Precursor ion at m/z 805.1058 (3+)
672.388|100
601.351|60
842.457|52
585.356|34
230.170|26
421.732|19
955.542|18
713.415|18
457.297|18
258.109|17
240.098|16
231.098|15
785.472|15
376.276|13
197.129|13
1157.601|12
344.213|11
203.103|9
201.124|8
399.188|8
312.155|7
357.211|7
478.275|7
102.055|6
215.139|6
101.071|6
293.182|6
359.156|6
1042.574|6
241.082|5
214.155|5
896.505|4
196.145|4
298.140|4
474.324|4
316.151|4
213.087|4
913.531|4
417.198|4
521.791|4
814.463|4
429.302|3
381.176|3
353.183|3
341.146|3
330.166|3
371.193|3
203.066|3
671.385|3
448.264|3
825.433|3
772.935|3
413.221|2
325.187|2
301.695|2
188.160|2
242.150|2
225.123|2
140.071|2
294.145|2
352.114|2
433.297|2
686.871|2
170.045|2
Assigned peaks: 101.071 is imm Q | 102.055 is imm E | 197.129 is internal LT-H2O | 201.124 is internal IS | 203.066 is internal SD | 203.103 is internal TE-CO | 213.087 is internal TE-H2O | 214.155 is internal LQ-CO | 215.139 is internal LT | 230.170 is cleaved tag | 231.098 is internal TE | 240.098 is internal AE(-18.01)G | 242.150 is internal LQ | 258.109 is internal QE | 298.140 is internal ISD-H2O | 312.155 is internal EIS-H2O | 316.151 is internal ISD | 330.166 is internal EIS | 341.146 is internal TEQ-H2O | 344.213 is b1 | 353.183 is internal IAE(-18.01)G | 359.156 is internal TEQ | 371.193 is internal QEI | 376.276 is y1 | 417.198 is internal SDLT | 429.302 is a2 | 433.297 is y2 | 448.264 is y7-H2O^2 | 457.297 is b2 | 521.791 is y8^2 | 585.356 is b3 | 601.351 is y4 | 672.388 is y5 | 713.415 is b4 | 785.472 is y6 | 814.463 is a5 | 825.433 is b5-NH3 | 842.457 is b5 | 896.505 is y7-NH3 | 913.531 is y7 | 955.542 is b6 | 1042.574 is b7 | 1157.601 is b8
Matches:
1. (+229.16)-NLQQEISDLTEQIAE(-18.01)GGK(+229.16) (0.85)
Mods: a TMT 6/10/11-plex tag on the N-terminus, dehydration on E15 and a TMT 6/10/11-plex tag on K18 | Formula: C98[13C]8H175N25[15N]2O36 | Calculated mass: 2412.2902 Da | Precursor error: +2.2 ppm | Explained intensity: 86% | Cleavages seen: 15 of 17 | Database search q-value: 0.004 | Residues whose order the peaks leave open: L9-T10, E15-G16

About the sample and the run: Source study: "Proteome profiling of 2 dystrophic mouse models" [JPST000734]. Sample species: Mus musculus. Experimental condition: strain: C57BL/6 background; material: tibialis anterior muscle; health: mixed: healthy and Duchenne muscular dystrophy models; time: 16 weeks of age; multiplexed genotypes: wild type, mdx, mdx52 (3 mice each); fraction: IEF fraction 26. Digested with trypsin. Instrument: Q Exactive (fragmentation by HCD).